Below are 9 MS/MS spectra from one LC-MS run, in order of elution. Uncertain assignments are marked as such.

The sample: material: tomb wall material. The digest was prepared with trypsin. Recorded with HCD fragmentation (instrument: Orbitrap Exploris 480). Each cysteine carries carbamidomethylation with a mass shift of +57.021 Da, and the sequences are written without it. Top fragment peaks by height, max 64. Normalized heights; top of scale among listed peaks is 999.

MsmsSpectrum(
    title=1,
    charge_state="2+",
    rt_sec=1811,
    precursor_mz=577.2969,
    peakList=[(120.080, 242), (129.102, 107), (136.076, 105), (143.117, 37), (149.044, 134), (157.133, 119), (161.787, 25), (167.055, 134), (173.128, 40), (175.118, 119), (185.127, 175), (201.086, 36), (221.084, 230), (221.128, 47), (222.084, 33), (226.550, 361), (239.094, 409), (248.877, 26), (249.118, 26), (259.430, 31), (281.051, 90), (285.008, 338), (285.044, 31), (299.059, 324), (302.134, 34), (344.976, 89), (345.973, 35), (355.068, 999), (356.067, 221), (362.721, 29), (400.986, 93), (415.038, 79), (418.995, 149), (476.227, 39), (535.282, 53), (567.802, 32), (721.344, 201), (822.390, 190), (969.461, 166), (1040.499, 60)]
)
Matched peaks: 175.118 -> y1 +R, 535.282 -> y5, 721.344 -> y7 +GE, 822.390 -> y8 +T, 969.461 -> y9 +F, 1040.499 -> y10 +A, 185.127 -> b2 +IA, 476.227 -> y9-H2O^2, 157.133 -> a2, 120.080 -> immonium F
Best candidate: IAFTGETTTGR
Estimated confidence: 99%
Mods: none | Precursor error: +1.5 ppm | Matched intensity: 24%

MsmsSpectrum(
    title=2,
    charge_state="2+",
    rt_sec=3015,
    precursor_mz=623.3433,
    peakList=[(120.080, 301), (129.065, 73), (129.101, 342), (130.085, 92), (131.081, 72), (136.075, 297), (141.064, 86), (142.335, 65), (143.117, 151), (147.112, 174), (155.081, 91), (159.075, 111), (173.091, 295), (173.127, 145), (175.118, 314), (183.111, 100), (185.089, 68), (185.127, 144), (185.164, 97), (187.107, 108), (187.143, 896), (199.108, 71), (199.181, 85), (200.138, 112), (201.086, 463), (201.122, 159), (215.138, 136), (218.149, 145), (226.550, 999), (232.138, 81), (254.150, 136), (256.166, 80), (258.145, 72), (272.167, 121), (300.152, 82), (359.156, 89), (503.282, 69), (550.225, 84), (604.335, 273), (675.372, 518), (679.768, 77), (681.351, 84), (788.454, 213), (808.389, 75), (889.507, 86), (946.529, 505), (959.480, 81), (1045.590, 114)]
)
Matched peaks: 175.118 -> y1 +R, 232.138 -> y2 +G, 604.335 -> y6, 675.372 -> y7 +A, 788.454 -> y8 +L, 889.507 -> y9 +T, 946.529 -> y10 +G, 1045.590 -> y11 +V, 201.086 -> b2 +AE, 300.152 -> b3 +V, 173.091 -> a2
Best candidate: AEVGTLATSLAGR
Estimated confidence: 99%
Mods: none | Precursor error: -0.3 ppm | Matched intensity: 33%

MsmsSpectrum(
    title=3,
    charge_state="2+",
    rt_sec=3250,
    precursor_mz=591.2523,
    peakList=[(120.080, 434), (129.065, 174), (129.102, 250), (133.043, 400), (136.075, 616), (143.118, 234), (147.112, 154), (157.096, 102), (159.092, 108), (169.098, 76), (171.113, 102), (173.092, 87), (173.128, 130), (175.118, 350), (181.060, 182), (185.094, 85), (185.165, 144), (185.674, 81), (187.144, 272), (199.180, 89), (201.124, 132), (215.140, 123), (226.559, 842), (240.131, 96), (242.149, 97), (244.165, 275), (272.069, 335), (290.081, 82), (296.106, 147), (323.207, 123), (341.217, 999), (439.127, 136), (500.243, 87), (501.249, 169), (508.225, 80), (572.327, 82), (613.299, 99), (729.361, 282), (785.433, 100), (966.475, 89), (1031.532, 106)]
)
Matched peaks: 147.112 -> y1 +K, 244.165 -> y2 +P, 341.217 -> y3 +P, 501.249 -> y4 +C, 729.361 -> y6 +DL, 290.081 -> b2 +[+42.0106]-SC, 129.102 -> y1-H2O, 323.207 -> y3-H2O, 272.069 -> b2-H2O, 439.127 -> CYD internal, 133.043 -> immonium C(cam), 136.075 -> immonium Y
Best candidate: [+42.0106]-SCYDLCPPK
Estimated confidence: 99%
Mods: acetylation on the N-terminus | Precursor error: +0.6 ppm | Matched intensity: 45%

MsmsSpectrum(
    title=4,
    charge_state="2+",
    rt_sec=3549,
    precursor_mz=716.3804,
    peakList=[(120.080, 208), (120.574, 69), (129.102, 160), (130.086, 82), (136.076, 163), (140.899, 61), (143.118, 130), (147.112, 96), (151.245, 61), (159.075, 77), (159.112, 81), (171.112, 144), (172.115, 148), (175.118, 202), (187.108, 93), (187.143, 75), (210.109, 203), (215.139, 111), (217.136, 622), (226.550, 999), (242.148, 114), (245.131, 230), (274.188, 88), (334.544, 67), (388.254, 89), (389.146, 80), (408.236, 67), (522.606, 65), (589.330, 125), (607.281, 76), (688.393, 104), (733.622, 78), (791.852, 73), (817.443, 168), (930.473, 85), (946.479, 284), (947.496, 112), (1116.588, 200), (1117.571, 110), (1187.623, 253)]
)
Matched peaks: 147.112 -> y1 +K, 388.254 -> y4 +GAI, 589.330 -> y6 +NS, 688.393 -> y7 +V, 817.443 -> y8 +E, 946.479 -> y9 +E, 1116.588 -> y11 +GL, 1187.623 -> y12 +A, 245.131 -> b2 +ML, 129.102 -> y1-H2O, 130.086 -> y1-NH3, 217.136 -> a2, 242.148 -> LAG internal
Best candidate: MLAGLEEVNSGAIK
Estimated confidence: 99%
Mods: none | Precursor error: +1.6 ppm | Matched intensity: 40%

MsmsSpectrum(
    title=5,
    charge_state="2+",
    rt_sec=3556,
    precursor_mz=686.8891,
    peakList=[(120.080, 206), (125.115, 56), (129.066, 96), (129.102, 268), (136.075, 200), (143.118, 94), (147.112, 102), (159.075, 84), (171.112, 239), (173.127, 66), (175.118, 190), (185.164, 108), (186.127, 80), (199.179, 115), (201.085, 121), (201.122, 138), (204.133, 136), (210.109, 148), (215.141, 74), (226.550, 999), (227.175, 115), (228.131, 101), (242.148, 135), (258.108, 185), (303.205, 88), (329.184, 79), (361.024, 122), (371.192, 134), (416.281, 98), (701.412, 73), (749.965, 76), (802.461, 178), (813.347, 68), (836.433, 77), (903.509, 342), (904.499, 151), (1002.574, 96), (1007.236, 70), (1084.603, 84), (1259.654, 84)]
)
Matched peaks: 147.112 -> y1 +K, 204.133 -> y2 +G, 416.281 -> y4 +LV, 701.412 -> y7 +GDI, 802.461 -> y8 +T, 903.509 -> y9 +T, 1002.574 -> y10 +V, 171.112 -> b2 +IG, 242.148 -> b3 +A, 371.192 -> b4 +E, 129.102 -> y1-H2O, 143.118 -> a2, 258.108 -> GAE internal
Best candidate: IGAEVTTGDILVGK
Estimated confidence: 99%
Mods: none | Precursor error: +2.0 ppm | Matched intensity: 35%

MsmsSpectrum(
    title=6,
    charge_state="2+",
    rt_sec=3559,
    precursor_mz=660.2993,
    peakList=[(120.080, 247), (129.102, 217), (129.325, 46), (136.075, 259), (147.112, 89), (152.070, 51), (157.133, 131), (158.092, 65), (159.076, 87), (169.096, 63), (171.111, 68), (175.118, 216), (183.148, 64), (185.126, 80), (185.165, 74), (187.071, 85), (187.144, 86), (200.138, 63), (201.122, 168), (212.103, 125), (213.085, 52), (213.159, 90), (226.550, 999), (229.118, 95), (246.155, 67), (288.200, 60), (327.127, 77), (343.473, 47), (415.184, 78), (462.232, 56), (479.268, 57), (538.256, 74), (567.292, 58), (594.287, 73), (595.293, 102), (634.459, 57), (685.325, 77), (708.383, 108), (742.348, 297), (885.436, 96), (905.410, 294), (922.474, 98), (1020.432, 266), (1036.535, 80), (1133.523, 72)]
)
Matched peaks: 175.118 -> y1 +R, 246.155 -> y2 +A, 538.256 -> y4 +YE, 685.325 -> y5 +F, 742.348 -> y6 +G, 905.410 -> y7 +Y, 1020.432 -> y8 +D, 1133.523 -> y9 +I, 187.071 -> b2 +AD, 415.184 -> b4 +ID, 158.092 -> y1-NH3, 159.076 -> a2, 120.080 -> immonium F, 136.075 -> immonium Y
Best candidate: ADIDYGFYEAR
Estimated confidence: 99%
Mods: none | Precursor error: +0.8 ppm | Matched intensity: 38%

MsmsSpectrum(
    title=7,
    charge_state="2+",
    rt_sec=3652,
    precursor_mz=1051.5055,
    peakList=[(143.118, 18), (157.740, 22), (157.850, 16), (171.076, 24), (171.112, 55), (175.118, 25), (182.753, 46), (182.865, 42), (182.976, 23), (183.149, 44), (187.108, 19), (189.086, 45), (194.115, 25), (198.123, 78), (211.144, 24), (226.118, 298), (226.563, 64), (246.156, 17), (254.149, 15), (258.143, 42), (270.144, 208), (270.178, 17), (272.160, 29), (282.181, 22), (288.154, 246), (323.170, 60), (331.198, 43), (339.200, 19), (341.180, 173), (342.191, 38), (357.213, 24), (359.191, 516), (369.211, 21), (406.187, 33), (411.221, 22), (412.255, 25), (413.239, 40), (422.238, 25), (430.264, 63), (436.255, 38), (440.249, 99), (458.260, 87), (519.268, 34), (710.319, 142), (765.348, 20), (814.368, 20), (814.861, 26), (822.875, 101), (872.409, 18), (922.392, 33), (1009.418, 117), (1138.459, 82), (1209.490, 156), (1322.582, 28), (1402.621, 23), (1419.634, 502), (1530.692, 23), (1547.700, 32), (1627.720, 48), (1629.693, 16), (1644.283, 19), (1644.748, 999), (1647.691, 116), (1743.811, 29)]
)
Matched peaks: 175.118 -> y1 +R, 246.156 -> y2 +A, 406.187 -> y3 +C, 519.268 -> y4 +L, 922.392 -> y7 +CNE, 1009.418 -> y8 +S, 1138.459 -> y9 +E, 1209.490 -> y10 +A, 1322.582 -> y11 +I, 1419.634 -> y12 +P, 710.319 -> y12^2, 1547.700 -> y13 +Q, 1644.748 -> y14 +P, 822.875 -> y14^2, 1743.811 -> y15 +V, 872.409 -> y15^2, 189.086 -> b2 +TS, 288.154 -> b3 +V, 359.191 -> b4 +A, 458.260 -> b5 +V, 765.348 -> y13-H2O^2, 1627.720 -> y14-NH3, 814.368 -> y14-NH3^2, 171.076 -> b2-H2O, 270.144 -> b3-H2O, 341.180 -> b4-H2O, 440.249 -> b5-H2O, 331.198 -> a4, 430.264 -> a5, 143.118 -> VA-CO internal, 171.112 -> VA internal, 183.149 -> PI-CO internal, 187.108 -> SV internal, 198.123 -> PQ-CO internal, 211.144 -> PI internal, 226.118 -> PQ internal, 258.143 -> SVA internal, 282.181 -> PIA internal, 323.170 -> PQP internal, 339.200 -> QPI internal, 357.213 -> SVAV internal, 411.221 -> PIAE internal, 422.238 -> VPQP internal, 436.255 -> PQPI internal
Best candidate: TSVAVPQPIAESCNELCAR
Estimated confidence: 99%
Mods: only the fixed ones | Precursor error: +1.5 ppm | Matched intensity: 88%

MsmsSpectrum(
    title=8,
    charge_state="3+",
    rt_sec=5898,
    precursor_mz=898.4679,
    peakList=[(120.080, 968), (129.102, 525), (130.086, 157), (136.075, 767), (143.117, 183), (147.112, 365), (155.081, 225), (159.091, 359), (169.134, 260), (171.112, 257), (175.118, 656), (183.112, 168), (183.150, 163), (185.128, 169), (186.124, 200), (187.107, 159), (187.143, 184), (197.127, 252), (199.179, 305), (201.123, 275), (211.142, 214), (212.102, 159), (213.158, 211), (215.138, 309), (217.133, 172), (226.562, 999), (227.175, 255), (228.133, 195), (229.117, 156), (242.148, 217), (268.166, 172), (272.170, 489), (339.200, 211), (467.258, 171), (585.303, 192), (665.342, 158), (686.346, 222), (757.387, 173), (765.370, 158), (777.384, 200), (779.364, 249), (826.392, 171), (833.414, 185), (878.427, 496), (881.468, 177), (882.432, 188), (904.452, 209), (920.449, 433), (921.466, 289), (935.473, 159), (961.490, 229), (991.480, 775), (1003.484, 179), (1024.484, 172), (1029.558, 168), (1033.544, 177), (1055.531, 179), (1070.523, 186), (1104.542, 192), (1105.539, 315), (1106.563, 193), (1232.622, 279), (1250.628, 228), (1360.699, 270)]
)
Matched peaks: 175.118 -> y1 +R, 272.170 -> y2 +P, 585.303 -> y5 +SPE, 686.346 -> y6 +T, 833.414 -> y7 +F, 920.449 -> y8 +S, 991.480 -> y9 +A, 1232.622 -> y11 +QL, 1360.699 -> y12 +Q, 935.473 -> y17^2, 227.175 -> b2 +IL, 1105.539 -> b10-H2O, 199.179 -> a2, 339.200 -> PIQ internal, 467.258 -> PIQQ internal, 120.080 -> immonium F, 136.075 -> immonium Y
Best candidate: ILVDYYGTPTPIQQLASFTSPEPR
Estimated confidence: 90%
Mods: none | Precursor error: +2.6 ppm | Matched intensity: 38%

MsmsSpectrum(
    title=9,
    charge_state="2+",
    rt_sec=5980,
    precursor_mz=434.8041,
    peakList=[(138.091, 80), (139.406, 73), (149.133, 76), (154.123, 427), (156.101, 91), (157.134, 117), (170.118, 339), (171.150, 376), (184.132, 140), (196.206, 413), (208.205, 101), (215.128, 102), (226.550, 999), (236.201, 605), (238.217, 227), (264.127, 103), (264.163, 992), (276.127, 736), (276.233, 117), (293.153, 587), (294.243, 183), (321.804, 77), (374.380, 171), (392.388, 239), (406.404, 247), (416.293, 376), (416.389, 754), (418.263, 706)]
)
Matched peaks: 416.293 -> y3 +IKR, 156.101 -> b1 +[+42.0106]-I
Best candidate: [+42.0106]-ILAIIKR
Estimated confidence: 10%
Alternative assignments: [+42.0106]-LIALIKR (prob. 10%); [+42.0106]-LLALLKR (prob. 10%); [+42.0106]-LIALLKR (prob. 10%)